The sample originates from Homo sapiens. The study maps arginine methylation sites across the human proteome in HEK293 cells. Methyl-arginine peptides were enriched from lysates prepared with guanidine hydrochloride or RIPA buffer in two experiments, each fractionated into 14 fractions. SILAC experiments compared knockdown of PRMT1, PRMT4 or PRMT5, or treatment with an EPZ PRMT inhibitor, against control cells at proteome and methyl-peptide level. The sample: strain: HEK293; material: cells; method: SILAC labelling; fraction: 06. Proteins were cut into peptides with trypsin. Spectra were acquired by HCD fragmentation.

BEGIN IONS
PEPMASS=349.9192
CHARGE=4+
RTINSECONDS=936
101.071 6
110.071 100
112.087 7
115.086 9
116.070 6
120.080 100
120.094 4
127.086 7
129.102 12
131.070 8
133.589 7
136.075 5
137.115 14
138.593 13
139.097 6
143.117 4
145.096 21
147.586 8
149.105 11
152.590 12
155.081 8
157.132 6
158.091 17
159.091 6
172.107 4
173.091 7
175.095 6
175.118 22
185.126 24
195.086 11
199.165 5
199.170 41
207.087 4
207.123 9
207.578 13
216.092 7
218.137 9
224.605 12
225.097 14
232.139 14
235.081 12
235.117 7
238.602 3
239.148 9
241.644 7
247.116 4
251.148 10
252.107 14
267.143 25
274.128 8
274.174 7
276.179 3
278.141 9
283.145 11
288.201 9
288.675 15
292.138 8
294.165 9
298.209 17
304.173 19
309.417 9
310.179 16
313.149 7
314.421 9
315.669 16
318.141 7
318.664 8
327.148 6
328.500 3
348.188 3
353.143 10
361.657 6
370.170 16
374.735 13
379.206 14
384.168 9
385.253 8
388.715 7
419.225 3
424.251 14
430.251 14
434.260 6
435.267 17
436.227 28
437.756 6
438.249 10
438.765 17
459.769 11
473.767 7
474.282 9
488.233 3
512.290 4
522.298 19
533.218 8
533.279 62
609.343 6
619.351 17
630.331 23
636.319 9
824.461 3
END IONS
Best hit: NHSHGPHPPGFGR
Assignment confidence: secure
Mods: none
Theoretical neutral mass: 1395.6545 Da
Bonds covered: 9 of 12
From protein: Palmitoyltransferase ZDHHC13 (ZDHHC13, Q8IUH4)
Species: Homo sapiens
Precursor neutral mass: 1395.648 Da
Order not shown by the fragments: N1-H2, S3-H4, P6-H7
Fragment ions: imm H (110.071); imm R-NH3 (112.087); imm F (120.080); y1-NH3 (158.091); y1 (175.118); y2 (232.139); b2-NH3 (235.081); b4(2+) (238.602); b2 (252.107); y5(2+) (267.143); int HGP (292.138); y6(2+) (315.669); y3 (379.206); b7(2+) (384.168); y4 (436.227); b5 (533.218); y5 (533.279); y6 (630.331)